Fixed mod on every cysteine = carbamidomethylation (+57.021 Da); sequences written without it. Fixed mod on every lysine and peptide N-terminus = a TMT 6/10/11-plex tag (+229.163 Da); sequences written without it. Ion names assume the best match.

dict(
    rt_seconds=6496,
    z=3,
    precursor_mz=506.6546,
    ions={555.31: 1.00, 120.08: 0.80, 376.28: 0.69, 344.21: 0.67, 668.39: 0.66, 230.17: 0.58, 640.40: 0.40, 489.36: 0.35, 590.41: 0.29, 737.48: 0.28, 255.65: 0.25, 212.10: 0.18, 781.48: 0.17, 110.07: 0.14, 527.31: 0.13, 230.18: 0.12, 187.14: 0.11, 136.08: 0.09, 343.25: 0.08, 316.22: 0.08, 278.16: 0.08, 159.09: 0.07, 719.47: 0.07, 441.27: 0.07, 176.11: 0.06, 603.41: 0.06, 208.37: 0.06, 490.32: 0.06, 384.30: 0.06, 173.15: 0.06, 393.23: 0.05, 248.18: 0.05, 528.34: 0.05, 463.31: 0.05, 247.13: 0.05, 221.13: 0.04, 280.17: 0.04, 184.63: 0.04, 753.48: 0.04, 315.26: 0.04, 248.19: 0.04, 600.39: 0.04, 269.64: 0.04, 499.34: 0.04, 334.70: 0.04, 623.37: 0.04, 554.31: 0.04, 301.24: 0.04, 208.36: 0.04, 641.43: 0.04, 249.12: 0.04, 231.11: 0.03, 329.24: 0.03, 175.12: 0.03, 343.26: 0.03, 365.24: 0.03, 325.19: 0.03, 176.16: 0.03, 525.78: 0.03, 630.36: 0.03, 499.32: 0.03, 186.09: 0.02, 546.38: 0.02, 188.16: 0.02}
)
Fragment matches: 120.08 is imm F | 212.10 is int. PN | 221.13 is int. FT-CO | 230.17 is whole tag | 231.11 is int. FT-H2O | 249.12 is int. FT | 316.22 is a1 | 325.19 is int. PNL | 344.21 is b1 | 376.28 is y1 | 441.27 is b2 | 489.36 is y2 | 527.31 is a3 | 555.31 is b3 | 590.41 is y3 | 640.40 is a4 | 668.39 is b4 | 719.47 is y4-H2O | 737.48 is y4 | 753.48 is a5 | 781.48 is b5
Possible identities:
1) NPNLLFTLK | 99%
Modified residues: only the fixed ones
Formula: C66[13C]8H122N14[15N]2O17
Theoretical neutral mass: 1516.9383 Da
Precursor mass error: +2.4 ppm
Share of listed intensity explained: 74%
Backbone bonds with an ion: 8 of 8
Source protein: Ran-binding protein 9 (RANBP9, Q96S59)
Residues whose order the peaks leave open: none

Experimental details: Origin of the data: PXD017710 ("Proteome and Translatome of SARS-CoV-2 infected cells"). The biological source of the sample is Homo sapiens. The enzyme used for digestion was trypsin. Acquisition: HCD on Q Exactive HF.